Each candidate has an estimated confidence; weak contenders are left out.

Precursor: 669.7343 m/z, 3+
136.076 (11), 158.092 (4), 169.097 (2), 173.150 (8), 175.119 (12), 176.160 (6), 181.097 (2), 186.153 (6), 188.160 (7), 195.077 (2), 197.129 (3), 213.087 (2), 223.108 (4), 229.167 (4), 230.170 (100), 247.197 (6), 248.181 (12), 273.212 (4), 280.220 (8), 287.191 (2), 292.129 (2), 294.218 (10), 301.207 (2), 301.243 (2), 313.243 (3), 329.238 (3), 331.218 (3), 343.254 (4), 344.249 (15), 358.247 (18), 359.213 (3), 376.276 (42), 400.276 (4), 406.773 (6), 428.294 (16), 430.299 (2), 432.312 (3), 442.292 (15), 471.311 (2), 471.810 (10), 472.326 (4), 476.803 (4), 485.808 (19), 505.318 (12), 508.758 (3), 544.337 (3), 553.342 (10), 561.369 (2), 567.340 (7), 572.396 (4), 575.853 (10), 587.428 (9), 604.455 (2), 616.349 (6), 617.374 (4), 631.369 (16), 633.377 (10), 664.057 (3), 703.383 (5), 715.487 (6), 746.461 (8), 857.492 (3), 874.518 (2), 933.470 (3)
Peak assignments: 136.076 imm Y | 230.170 whole tag | 294.218 b1²⁺ | 358.247 b2²⁺ | 376.276 y1 | 406.773 b3²⁺ | 442.292 b4²⁺ | 476.803 b5-H2O²⁺ | 485.808 b5²⁺ | 505.318 y2 | 567.340 b6²⁺ | 587.428 b1 | 616.349 y3-NH3 | 631.369 b7²⁺ | 633.377 y3 | 664.057 prec-NH3³⁺ | 715.487 b2 | 746.461 y4 | 857.492 y5-NH3 | 874.518 y5
Shortlist:
1) [TMT6plex]-K[TMT6plex]QPASYQLQEK[TMT6plex], probability 99%
Precursor mass error: +2.1 ppm | Matched intensity: 58%

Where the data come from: Origin (species): Emiliania huxleyi. Proteins were digested with trypsin. Instrument = Q Exactive HF; fragmentation = HCD.